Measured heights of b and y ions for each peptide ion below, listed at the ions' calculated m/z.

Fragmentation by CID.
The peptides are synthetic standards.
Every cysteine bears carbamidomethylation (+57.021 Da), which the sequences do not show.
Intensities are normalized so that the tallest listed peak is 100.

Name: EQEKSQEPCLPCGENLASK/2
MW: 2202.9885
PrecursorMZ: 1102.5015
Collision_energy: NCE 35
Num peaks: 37
305.182 1 y3+
387.151 1 b3+
418.266 1 y4+
515.246 1 b4+
532.309 5 y5+
544.774 1 y10++
602.278 5 b5+
661.352 1 y6+
718.373 4 y7+
730.337 3 b6+
772.329 1 b13++
801.866 1 y14++
836.851 1 b14++
845.382 1 y15++
859.379 19 b7+
878.404 2 y8+
893.872 1 b15++
909.430 17 y16++
956.432 2 b8+
973.951 5 y17++
975.456 75 y9+
985.933 3 b17++
1029.449 8 b18++
1088.541 8 y10+
1116.463 1 b9+
1229.547 21 b10+
1248.571 2 y11+
1326.599 1 b11+
1345.624 100 y12+
1474.667 13 y13+
1486.630 2 b12+
1543.652 1 b13+
1602.725 2 y14+
1672.694 5 b14+
1689.757 13 y15+
1817.852 1 y16+
1970.858 2 b17+

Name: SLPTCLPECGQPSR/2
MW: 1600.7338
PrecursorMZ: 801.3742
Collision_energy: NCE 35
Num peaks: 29
262.151 1 y2+
298.176 1 b3+
359.204 6 y3+
399.224 1 b4+
417.182 1 y7++
465.709 1 y8++
487.262 1 y4+
522.251 1 y9++
544.284 1 y5+
559.254 1 b5+
602.266 1 y10++
652.790 1 y11++
672.339 6 b6+
701.316 100 y12++
704.314 2 y6+
757.858 1 y13++
769.391 1 b7+
833.357 1 y7+
898.434 1 b8+
930.410 25 y8+
1043.494 6 y9+
1058.464 1 b9+
1115.486 1 b10+
1203.525 2 y10+
1243.545 6 b11+
1304.572 1 y11+
1340.597 1 b12+
1401.625 1 y12+
1427.629 1 b13+

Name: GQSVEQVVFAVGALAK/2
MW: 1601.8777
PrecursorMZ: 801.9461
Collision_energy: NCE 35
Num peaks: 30
273.119 3 b3+
331.234 6 y3+
372.188 4 b4+
402.271 16 y4+
438.271 2 y9++
459.293 55 y5+
501.230 5 b5+
558.361 37 y6+
616.356 3 y12++
629.289 45 b6+
629.398 45 y7+
665.890 7 y13++
709.406 11 y14++
728.357 40 b7+
773.435 21 y15++
776.466 78 y8+
827.426 25 b8+
875.535 100 y9+
974.494 57 b9+
974.603 57 y10+
1045.531 25 b10+
1102.662 41 y11+
1144.600 44 b11+
1201.621 15 b12+
1231.704 58 y12+
1272.658 8 b13+
1330.773 12 y13+
1385.742 7 b14+
1417.805 16 y14+
1456.779 11 b15+

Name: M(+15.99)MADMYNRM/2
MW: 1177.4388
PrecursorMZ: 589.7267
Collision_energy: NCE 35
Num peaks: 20
279.083 70 b2+
292.136 1 y4++
306.159 9 y2+
350.120 33 b3+
357.657 3 y5++
415.170 3 y6++
420.202 31 y3+
450.689 9 y7++
465.147 32 b4+
515.201 76 b8++
516.209 19 y8++
583.266 48 y4+
596.188 5 b5+
714.306 34 y5+
759.251 14 b6+
829.333 82 y6+
873.294 6 b7+
900.370 100 y7+
1029.395 4 b8+
1031.411 7 y8+

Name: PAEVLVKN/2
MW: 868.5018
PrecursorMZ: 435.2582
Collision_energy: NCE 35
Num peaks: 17
133.061 6 y1+
169.097 38 b2+
237.158 1 y4++
261.156 44 y2+
298.140 44 b3+
351.213 1 y6++
360.224 33 y3+
369.231 21 b7++
386.732 1 y7++
397.208 45 b4+
473.308 41 y4+
510.292 60 b5+
572.377 37 y5+
609.361 100 b6+
701.419 75 y6+
737.456 20 b7+
772.456 29 y7+

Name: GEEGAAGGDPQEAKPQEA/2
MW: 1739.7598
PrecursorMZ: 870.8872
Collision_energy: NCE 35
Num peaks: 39
316.114 2 b3+
347.156 1 y3+
373.135 5 b4+
444.173 54 b5+
444.209 54 y4+
499.251 2 y9++
515.210 21 b6+
572.231 39 b7+
572.304 39 y5+
585.275 1 y11++
613.786 2 y12++
629.253 5 b8+
643.341 25 y6+
649.286 17 b14++
649.305 17 y13++
697.813 3 b15++
713.334 16 y15++
744.279 53 b9+
761.842 13 b16++
772.384 14 y7+
777.855 24 y16++
826.363 59 b17++
841.332 2 b10+
842.376 4 y17++
900.442 1 y8+
969.391 11 b11+
997.495 100 y9+
1098.433 26 b12+
1112.522 13 y10+
1169.471 55 b13+
1169.543 55 y11+
1226.565 59 y12+
1297.566 85 b14+
1297.602 85 y13+
1368.639 6 y14+
1394.618 1 b15+
1425.661 1 y15+
1522.677 1 b16+
1554.703 1 y16+